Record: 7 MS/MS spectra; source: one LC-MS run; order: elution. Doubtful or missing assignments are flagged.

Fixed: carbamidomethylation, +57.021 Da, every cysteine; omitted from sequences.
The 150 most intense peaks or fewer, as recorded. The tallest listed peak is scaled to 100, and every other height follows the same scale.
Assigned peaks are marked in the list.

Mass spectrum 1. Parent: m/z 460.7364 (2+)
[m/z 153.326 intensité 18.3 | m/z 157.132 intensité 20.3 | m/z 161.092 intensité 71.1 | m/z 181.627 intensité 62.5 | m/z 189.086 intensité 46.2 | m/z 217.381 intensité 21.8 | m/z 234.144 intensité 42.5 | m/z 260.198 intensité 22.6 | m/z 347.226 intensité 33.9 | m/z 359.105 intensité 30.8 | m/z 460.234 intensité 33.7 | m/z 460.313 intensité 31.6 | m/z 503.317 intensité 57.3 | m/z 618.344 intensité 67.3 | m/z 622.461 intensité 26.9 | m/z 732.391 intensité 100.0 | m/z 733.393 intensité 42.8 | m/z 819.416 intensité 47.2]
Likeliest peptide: no peptide assigned

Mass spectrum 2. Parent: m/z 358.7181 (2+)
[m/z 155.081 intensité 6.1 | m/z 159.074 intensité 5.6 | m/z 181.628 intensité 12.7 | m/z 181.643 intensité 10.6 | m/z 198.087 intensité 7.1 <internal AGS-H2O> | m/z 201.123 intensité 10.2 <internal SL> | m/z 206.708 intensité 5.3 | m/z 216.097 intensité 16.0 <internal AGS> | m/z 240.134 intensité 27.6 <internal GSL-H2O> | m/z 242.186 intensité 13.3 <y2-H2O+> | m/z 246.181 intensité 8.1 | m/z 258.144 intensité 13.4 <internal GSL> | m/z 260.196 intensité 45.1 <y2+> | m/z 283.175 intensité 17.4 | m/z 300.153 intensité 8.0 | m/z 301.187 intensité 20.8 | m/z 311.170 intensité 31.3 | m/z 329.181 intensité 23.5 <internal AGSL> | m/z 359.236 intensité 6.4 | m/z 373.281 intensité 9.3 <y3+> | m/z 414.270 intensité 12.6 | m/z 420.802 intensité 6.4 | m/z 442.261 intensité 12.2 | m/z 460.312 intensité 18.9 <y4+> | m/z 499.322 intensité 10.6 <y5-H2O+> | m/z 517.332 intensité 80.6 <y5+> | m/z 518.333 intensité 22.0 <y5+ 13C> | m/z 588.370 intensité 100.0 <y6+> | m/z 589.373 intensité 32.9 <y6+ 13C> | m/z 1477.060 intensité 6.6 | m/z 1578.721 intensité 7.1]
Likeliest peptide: GAAGSLLK
Match probability: 0.98
Monoisotopic mass: 715.4228 Da
Error: -1.7 ppm
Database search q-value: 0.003
Protein: Vacuolar cation-chloride cotransporter 1 (VHC1, P38329)

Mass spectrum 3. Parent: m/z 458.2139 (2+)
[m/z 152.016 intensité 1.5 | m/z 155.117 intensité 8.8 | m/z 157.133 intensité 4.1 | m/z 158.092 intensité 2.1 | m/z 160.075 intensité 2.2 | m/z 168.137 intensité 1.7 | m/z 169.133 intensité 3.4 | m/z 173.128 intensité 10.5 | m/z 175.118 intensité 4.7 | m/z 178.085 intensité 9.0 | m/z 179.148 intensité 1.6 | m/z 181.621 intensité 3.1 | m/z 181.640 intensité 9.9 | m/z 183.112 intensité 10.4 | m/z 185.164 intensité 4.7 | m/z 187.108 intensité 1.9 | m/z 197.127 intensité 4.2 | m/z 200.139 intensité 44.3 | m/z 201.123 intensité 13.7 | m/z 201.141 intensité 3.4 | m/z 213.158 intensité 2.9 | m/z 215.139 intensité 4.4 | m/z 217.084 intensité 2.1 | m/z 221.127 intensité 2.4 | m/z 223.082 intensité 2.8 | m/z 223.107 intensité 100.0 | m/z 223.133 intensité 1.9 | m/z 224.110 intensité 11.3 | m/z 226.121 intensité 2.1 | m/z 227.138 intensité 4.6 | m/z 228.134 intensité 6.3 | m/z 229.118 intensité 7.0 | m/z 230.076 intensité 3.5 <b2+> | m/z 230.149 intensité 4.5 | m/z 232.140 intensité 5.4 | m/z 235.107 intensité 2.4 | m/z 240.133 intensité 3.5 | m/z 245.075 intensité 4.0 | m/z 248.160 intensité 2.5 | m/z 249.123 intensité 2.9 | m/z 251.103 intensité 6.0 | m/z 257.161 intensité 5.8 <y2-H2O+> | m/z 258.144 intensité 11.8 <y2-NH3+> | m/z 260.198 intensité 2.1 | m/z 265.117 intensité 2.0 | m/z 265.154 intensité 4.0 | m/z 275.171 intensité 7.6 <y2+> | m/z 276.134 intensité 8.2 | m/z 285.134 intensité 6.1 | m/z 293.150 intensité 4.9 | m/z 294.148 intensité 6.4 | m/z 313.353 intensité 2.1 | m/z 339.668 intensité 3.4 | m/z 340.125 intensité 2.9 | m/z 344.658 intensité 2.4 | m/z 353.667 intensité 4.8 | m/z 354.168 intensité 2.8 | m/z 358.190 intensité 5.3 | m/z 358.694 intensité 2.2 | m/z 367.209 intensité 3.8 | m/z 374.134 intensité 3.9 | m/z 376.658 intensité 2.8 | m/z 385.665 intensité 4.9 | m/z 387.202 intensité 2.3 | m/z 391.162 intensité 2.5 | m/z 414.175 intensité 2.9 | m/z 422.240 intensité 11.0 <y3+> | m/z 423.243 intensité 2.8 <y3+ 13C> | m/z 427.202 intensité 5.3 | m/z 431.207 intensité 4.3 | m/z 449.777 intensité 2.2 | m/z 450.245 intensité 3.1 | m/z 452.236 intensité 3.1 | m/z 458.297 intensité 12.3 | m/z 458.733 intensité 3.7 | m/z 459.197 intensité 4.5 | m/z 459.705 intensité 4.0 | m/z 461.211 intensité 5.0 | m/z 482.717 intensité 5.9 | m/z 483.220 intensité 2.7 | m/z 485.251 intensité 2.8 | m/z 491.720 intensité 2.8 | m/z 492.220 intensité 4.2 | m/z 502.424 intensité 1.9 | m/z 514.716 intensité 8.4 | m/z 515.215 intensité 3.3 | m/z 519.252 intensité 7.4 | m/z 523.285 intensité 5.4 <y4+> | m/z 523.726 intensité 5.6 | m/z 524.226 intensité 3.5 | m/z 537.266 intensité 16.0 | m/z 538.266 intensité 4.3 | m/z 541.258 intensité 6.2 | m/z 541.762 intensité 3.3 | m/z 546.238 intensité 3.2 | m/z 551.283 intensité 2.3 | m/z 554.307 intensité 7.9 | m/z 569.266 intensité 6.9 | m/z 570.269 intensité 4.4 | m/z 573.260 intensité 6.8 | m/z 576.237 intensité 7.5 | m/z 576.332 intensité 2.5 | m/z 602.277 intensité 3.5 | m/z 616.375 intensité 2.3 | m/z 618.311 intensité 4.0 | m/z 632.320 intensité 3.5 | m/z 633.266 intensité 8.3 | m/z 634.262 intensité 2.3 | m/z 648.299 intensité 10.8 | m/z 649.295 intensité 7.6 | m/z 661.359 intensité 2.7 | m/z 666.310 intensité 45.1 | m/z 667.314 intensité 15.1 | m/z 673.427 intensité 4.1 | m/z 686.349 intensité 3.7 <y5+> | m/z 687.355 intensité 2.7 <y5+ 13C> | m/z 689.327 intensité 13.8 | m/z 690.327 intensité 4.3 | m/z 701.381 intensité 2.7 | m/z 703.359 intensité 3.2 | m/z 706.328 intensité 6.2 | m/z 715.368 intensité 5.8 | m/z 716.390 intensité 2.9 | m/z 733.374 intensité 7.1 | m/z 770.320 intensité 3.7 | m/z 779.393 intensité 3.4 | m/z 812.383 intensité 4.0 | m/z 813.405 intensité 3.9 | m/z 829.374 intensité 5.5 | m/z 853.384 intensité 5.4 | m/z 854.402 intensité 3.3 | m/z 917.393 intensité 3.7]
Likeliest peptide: NDYTFQK
Match probability: 0.65

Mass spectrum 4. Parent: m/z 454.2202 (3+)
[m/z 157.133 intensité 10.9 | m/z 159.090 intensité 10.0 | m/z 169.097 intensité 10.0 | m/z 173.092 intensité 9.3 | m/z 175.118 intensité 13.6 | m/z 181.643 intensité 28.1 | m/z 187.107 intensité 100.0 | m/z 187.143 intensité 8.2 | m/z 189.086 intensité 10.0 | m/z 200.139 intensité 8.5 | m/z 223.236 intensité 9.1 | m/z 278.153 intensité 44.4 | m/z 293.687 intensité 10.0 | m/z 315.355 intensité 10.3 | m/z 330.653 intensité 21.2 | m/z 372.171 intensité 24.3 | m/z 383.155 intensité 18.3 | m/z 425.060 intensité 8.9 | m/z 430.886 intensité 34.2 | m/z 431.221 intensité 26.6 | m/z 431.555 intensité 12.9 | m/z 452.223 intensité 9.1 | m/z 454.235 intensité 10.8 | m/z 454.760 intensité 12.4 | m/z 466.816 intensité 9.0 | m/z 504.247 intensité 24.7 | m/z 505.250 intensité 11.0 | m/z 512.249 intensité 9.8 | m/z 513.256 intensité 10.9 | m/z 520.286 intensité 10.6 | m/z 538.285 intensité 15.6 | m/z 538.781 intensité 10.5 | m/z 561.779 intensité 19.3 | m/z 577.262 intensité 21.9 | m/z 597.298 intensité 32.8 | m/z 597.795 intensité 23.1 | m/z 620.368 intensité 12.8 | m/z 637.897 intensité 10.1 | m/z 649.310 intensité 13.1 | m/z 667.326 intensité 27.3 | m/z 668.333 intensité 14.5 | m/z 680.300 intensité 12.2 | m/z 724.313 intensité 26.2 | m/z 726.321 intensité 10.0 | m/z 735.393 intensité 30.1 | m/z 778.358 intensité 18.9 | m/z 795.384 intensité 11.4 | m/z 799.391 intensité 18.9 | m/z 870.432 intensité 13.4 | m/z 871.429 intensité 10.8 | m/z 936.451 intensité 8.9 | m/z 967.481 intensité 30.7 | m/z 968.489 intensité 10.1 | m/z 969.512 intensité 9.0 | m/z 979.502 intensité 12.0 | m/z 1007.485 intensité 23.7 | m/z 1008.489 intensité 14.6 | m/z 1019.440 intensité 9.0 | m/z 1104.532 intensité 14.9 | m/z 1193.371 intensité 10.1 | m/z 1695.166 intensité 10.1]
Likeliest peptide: not identified

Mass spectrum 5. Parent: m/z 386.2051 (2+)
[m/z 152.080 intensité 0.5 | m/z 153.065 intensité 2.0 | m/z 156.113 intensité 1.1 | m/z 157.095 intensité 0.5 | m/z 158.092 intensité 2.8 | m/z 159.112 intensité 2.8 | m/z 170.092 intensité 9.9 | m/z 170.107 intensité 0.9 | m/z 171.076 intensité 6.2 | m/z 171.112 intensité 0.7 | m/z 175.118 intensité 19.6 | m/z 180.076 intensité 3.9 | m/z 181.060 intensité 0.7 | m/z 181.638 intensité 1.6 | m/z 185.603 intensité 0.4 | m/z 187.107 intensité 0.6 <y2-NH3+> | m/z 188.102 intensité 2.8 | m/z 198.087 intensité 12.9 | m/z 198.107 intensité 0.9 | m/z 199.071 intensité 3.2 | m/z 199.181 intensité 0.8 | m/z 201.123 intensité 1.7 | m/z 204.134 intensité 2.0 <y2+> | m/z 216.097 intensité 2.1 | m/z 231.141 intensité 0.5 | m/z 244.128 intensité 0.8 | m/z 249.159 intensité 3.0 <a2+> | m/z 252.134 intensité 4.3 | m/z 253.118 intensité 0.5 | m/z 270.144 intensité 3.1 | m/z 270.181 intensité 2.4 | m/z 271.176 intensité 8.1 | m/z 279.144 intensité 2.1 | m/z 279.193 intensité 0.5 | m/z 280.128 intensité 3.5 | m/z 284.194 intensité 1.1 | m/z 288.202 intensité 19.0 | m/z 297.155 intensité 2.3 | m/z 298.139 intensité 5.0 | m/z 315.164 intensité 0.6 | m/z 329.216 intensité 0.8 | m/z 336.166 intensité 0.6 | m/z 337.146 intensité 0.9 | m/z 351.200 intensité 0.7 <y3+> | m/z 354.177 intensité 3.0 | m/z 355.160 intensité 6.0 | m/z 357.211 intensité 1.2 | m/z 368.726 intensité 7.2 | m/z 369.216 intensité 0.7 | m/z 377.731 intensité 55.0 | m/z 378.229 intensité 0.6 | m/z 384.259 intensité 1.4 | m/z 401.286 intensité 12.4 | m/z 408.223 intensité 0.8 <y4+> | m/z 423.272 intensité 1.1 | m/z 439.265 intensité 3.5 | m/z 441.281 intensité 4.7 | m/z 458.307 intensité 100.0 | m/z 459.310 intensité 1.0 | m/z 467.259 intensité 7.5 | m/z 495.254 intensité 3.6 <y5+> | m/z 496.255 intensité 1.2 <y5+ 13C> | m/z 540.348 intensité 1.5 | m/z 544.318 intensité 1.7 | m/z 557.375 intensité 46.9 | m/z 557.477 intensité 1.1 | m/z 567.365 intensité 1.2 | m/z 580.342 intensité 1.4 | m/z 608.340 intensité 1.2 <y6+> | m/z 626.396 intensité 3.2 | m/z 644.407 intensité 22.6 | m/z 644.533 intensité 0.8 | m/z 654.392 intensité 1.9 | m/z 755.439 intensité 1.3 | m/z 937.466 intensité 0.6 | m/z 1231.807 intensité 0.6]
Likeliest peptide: YISGFGK
Match probability: 0.55
Further peaks fit a co-eluting peptide: QSVGLIR, charge 2, m/z 386.74; its peaks: y1+ 175.118, b2+ 216.097, y2+ 288.202, b3+ 315.164, y3+ 401.286, y4+ 458.307, y5+ 557.375, y6+ 644.407

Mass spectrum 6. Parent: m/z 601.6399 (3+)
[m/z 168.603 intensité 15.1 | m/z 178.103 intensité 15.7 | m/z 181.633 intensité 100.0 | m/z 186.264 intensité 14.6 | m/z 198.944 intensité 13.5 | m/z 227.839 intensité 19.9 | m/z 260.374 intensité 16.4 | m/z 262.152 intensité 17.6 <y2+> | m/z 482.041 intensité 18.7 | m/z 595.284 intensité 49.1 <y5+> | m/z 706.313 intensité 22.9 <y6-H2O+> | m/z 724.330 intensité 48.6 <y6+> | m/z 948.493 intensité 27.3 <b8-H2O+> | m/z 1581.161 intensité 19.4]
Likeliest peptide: EFLPHITQLEGFESR
Match probability: 0.60

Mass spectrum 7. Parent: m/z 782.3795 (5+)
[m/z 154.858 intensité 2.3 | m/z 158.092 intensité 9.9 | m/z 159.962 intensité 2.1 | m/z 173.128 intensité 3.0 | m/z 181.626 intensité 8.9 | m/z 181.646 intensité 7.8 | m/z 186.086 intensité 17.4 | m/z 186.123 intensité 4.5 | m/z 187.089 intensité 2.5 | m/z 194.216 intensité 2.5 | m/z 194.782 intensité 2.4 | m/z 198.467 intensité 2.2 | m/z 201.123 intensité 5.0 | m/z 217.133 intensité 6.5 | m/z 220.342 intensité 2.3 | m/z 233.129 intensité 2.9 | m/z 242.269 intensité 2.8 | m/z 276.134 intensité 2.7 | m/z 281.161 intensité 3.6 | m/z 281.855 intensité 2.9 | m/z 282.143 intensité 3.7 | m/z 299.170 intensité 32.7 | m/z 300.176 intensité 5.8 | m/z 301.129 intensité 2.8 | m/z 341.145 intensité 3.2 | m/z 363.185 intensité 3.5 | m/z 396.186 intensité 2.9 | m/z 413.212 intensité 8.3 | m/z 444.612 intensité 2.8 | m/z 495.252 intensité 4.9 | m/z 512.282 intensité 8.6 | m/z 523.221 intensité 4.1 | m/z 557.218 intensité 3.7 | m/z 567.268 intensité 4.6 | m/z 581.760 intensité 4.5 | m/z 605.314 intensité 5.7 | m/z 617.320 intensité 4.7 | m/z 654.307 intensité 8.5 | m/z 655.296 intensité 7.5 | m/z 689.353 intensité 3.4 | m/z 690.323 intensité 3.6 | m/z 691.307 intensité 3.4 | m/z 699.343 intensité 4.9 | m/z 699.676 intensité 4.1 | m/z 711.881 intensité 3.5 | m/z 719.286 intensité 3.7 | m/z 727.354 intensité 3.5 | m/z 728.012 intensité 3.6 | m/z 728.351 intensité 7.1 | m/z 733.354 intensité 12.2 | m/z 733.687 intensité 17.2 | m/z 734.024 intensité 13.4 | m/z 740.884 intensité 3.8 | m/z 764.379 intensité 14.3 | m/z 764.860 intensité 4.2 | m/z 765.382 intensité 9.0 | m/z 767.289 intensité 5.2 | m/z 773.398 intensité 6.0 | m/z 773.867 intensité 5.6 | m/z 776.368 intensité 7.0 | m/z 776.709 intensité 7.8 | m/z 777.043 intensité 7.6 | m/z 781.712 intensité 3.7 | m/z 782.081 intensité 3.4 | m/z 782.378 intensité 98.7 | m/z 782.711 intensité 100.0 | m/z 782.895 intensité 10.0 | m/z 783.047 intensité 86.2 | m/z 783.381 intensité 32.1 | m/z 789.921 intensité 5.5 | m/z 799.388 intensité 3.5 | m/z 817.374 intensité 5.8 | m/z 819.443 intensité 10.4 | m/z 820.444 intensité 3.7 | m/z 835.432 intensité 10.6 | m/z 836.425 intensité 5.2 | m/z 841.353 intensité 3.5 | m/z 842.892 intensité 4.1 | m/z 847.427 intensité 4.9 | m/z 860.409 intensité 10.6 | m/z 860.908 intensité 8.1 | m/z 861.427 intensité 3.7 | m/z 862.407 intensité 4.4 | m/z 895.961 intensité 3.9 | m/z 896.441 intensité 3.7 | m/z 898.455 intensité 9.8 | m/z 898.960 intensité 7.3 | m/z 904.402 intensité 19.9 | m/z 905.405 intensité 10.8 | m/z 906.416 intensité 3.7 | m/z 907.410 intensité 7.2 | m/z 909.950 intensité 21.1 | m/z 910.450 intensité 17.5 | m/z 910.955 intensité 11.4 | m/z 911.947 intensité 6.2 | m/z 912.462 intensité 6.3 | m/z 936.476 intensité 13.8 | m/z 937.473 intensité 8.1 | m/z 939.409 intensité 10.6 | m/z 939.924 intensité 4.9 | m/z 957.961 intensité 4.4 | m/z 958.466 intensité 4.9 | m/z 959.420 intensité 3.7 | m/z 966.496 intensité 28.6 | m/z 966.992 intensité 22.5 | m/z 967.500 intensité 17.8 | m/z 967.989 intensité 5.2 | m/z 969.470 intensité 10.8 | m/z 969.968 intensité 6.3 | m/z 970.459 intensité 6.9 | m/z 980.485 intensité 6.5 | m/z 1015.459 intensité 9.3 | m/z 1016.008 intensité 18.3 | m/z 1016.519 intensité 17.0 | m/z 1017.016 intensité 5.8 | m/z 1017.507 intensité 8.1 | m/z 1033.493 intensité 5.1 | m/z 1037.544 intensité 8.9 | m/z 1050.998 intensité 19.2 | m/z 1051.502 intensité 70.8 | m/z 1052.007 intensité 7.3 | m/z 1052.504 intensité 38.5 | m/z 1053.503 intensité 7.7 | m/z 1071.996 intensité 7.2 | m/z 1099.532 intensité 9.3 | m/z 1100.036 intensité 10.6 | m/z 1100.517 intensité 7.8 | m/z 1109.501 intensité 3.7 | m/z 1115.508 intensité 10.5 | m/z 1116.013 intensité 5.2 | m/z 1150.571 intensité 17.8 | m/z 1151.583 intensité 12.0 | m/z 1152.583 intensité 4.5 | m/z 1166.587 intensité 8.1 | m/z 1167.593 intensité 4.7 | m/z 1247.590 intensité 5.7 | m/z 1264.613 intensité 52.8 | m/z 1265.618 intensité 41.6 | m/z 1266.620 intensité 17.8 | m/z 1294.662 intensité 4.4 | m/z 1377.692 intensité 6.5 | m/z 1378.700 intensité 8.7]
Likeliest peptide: none found
Seems to contain ions of: FPYDEDVGKQEAFTILESEK, charge 3, m/z 782.38; its peaks: y3+ 363.185, b4+ 523.221, y5+ 605.314, b6+ 767.289, y7+ 819.443, y10+ 1166.587

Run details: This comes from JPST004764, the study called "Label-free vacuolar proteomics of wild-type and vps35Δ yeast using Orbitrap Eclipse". Taxon: Saccharomyces cerevisiae. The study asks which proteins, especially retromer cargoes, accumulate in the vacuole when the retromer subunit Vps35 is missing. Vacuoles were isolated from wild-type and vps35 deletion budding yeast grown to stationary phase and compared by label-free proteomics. Vacuole isolation from stationary-phase cells; digestion with the Preomics iST kit; label-free DDA on an Orbitrap Eclipse with FAIMS (-45/-65 V); Proteome Discoverer search against UniProt yeast, 1% FDR. Sample conditions: strain: BY4741; material: isolated vacuoles; genotype: vps35 deletion; time: stationary phase. Peptides were generated by digestion with trypsin. Run on Orbitrap Eclipse, fragmented with HCD.